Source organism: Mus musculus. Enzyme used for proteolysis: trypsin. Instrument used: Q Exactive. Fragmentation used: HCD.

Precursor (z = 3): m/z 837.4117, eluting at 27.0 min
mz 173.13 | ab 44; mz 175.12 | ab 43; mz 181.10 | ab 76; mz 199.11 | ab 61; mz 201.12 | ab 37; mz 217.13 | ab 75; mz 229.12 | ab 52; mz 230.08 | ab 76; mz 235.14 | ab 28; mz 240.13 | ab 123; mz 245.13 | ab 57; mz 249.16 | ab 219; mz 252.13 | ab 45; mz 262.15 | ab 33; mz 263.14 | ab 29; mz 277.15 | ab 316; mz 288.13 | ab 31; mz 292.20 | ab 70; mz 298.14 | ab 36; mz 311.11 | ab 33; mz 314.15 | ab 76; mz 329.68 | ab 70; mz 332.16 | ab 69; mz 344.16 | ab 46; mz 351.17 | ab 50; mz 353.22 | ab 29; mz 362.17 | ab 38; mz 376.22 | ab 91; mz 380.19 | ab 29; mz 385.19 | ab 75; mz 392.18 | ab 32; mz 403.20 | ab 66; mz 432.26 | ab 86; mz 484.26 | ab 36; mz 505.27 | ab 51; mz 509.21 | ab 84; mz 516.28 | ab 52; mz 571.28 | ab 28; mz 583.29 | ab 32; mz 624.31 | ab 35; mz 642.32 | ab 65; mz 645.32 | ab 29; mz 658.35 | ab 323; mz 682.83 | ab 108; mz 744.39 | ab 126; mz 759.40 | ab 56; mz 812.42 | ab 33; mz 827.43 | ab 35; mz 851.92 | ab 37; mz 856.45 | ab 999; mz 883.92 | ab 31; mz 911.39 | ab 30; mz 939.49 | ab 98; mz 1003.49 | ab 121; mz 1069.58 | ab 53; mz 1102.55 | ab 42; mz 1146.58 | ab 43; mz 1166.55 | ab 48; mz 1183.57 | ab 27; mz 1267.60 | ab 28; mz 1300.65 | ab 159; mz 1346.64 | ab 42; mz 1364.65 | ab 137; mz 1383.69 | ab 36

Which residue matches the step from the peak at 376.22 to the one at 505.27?
Spacing 129.05 -> glutamate (E), residue mass 129.04.

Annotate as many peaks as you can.
- y1, 175.12
- y2, 262.15
- y4, 432.26
- y6, 658.35
- y6 2+, 329.68
- y7, 759.40
- y8, 856.45
- y9, 1003.49
- y10, 1166.55
- y11, 1267.60
- y12, 1364.65
- y12 2+, 682.83
- y16 2+, 883.92
- b2, 277.15
- b3, 376.22
- b4, 505.27
- b7, 744.39
- b11, 1146.58
- y2-NH3, 245.13
- y9-CH4SO, 939.49
- y10-CH4SO, 1102.55
- y12-CH4SO, 1300.65
- y12-H2O, 1346.64
- y16-CH4SO 2+, 851.92
- a2, 249.16
- int PT-H2O, 181.10
- int PT, 199.11
- int VE-CO, 201.12
- int VE, 229.12
- int YV-CO, 235.14
- int PAA, 240.13
- int YV, 263.14
- int EPA, 298.14
- int YM[+15.9949], 311.11
- int PFS-H2O, 314.15
- int PFS, 332.16
- int PTY-H2O, 344.16
- int PTY, 362.17
- int YVE, 392.18
- int APFS, 403.20
- int PAAPF, 484.26
- int PTYM[+15.9949], 509.21
- int PAAPFS, 571.28

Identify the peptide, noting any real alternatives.
LYVEPAAPFSAPTYM[+15.9949]PTPEAVSR (high)

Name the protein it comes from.
Titin (Ttn, A2ASS6), residues 1381 to 1403.

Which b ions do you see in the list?
b2, b3, b4, b7 and b11.